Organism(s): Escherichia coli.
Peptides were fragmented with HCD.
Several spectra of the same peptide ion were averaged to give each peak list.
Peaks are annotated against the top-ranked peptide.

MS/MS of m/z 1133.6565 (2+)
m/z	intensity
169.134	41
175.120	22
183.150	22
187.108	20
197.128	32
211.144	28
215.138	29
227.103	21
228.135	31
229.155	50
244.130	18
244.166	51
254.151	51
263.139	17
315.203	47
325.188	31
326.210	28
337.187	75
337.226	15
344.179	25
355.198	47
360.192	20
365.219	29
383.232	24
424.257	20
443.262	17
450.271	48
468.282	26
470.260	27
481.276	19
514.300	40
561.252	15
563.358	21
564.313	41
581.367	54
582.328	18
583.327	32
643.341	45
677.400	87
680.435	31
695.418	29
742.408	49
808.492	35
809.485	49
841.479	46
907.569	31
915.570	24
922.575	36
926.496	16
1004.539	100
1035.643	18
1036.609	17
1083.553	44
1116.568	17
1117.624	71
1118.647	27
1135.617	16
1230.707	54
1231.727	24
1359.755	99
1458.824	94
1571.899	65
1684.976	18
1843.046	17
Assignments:
* 244.166 = y2
* 315.203 = y3
* 443.262 = y4
* 514.300 = y5
* 643.341 = y6
* 742.408 = y7
* 841.479 = y8
* 1004.539 = y9
* 1117.624 = y10
* 1230.707 = y11
* 1359.755 = y12
* 1458.824 = y13
* 1571.899 = y14
* 1684.976 = y15
* 1843.046 = y17
* 228.135 = b2
* 325.188 = b3
* 424.257 = b4
* 481.276 = b5
* 582.328 = b6
* 695.418 = b7
* 808.492 = b8
* 907.569 = b9
* 1036.609 = b10
* 564.313 = b6-18
* 677.400 = b7-18
* 169.134 = int(PV-28)
* 183.150 = int(LP-28)
* 197.128 = int(PV)
* 211.144 = int(LP)
* 215.138 = int(TL)
* 254.151 = int(PVG)
* 263.139 = int(YV)
* 355.198 = int(PVGT)
* 468.282 = int(PVGTL)
* 581.367 = int(PVGTLL)
* 1231.727 = y11 iso1
Putative peptide: [Carbamyl]-ALPVGTLLVELIYVVEAQAPK
Match probability: 99%
Mods: carbamylation on the N-terminus
Formula: C106H176N24O30
Monoisotopic mass: 2265.2984 Da
Organism: Escherichia coli